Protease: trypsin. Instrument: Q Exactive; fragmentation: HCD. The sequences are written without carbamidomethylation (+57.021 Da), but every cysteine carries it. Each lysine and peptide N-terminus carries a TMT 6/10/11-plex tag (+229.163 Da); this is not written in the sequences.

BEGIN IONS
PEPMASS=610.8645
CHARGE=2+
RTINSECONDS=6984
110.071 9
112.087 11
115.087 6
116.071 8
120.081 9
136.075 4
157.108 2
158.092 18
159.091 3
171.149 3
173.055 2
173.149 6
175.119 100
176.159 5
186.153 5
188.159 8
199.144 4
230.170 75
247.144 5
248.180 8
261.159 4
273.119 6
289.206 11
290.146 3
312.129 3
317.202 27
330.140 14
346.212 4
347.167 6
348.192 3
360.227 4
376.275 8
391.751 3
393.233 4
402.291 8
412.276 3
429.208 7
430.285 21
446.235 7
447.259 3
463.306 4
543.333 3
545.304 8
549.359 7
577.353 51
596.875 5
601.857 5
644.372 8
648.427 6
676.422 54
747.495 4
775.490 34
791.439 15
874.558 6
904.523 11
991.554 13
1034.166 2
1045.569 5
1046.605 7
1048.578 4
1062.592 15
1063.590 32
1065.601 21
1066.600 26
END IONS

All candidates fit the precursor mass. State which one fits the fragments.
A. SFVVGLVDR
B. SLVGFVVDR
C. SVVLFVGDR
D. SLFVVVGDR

Choice D (SLFVVVGDR). A count of matched b and y ions gives 5 for A, 7 for B, 9 for C and 15 for D.

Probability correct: 99%
Fragment matches:
112.087 immonium R-NH3
120.081 immonium F
157.108 y1-H2O
158.092 y1-NH3
171.149 internal VV-CO
173.055 internal GD
175.119 y1
199.144 internal VV
230.170 tag ion
247.144 internal FV
261.159 internal LF
273.119 y2-NH3
289.206 a1
290.146 y2
317.202 b1
330.140 y3-NH3
346.212 internal FVV
347.167 y3
360.227 internal LFV
402.291 a2
412.276 b2-H2O
429.208 y4-NH3
430.285 b2
446.235 y4
545.304 y5
549.359 a3
577.353 b3
601.857 parent-H2O²⁺
644.372 y6
648.427 a4
676.422 b4
747.495 a5
775.490 b5
791.439 y7
874.558 b6
904.523 y8
1046.605 b8